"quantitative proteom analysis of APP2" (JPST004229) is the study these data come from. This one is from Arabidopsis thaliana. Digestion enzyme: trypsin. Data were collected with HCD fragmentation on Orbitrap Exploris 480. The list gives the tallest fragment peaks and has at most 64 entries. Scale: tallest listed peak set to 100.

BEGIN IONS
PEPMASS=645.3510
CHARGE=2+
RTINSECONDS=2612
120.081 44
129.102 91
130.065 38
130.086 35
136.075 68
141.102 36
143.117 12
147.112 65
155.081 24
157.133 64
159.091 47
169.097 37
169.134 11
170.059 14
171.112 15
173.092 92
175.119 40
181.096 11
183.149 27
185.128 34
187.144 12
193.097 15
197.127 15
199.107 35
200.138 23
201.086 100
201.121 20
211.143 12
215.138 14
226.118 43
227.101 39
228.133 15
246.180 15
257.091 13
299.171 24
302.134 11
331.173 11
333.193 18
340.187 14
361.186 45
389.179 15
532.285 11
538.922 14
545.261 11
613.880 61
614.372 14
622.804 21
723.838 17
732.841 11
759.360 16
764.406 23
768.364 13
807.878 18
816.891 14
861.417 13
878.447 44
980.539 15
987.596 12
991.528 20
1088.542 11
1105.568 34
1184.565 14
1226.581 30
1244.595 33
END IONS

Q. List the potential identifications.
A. AINLNTNNFIR (prob. 99%)

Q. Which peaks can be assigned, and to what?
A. 120.081 = F immonium, 157.133 = a2, 175.119 = y1, 185.128 = b2, 299.171 = b3, 532.285 = y4-NH3, 764.406 = y6, 861.417 = y7-NH3, 878.447 = y7, 991.528 = y8, 1088.542 = y9-NH3, 1105.568 = y9

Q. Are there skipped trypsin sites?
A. Count: 0.

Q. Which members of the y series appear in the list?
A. y1, y6, y7, y8 and y9.